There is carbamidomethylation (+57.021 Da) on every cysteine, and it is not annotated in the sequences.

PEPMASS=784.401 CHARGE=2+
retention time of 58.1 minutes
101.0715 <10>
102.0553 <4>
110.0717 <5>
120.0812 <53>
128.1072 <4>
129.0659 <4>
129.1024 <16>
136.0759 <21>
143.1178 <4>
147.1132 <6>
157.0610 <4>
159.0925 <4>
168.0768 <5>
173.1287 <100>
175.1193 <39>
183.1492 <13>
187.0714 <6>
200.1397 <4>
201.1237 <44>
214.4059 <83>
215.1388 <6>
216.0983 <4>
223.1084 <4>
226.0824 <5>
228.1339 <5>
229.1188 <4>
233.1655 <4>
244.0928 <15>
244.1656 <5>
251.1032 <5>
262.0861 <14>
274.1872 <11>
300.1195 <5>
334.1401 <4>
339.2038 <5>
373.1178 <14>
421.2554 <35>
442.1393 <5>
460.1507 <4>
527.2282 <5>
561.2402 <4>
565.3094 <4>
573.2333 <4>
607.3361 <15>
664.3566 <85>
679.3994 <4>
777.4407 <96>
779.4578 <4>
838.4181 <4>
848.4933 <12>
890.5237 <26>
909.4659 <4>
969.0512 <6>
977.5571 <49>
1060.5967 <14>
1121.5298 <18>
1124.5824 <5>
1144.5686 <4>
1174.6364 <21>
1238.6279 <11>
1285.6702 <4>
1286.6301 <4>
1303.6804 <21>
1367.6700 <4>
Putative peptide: TVENM(ox)SIIGWFVR (very strong, 99%)
Elemental formula: C71H110N18O20S | Intensity explained: 68% | Bond coverage: 11 of 12 | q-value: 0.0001 | Taxon: Homo sapiens | Measured neutral mass: 1566.787 Da | Residues the ladder does not order: T1-V2
Fragment assignments:
* 102.0553 = E immonium
* 120.0812 = F immonium
* 159.0925 = W immonium
* 173.1287 = a2
* 175.1193 = y1
* 201.1237 = b2
* 216.0983 = int. EN-CO
* 226.0824 = int. EN-H2O
* 229.1188 = int. VE
* 244.0928 = int. EN
* 262.0861 = int. NM(ox)
* 274.1872 = y2
* 421.2554 = y3
* 573.2333 = b5-H2O
* 607.3361 = y4
* 664.3566 = y5
* 777.4407 = y6
* 890.5237 = y7
* 977.5571 = y8
* 1060.5967 = y9-CH4SO
* 1124.5824 = y9
* 1174.6364 = y10-CH4SO
* 1238.6279 = y10
* 1303.6804 = y11-CH4SO
* 1367.6700 = y11

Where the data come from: Antibody cross-linked to CNBr-activated Sepharose 4B, pull-down from membrane or nuclear extracts; target band excised from Coomassie-stained SDS-PAGE, in-gel digested; LC-MS/MS on Q Exactive or LTQ Orbitrap Velos. Protease: trypsin. Dissociation method: HCD.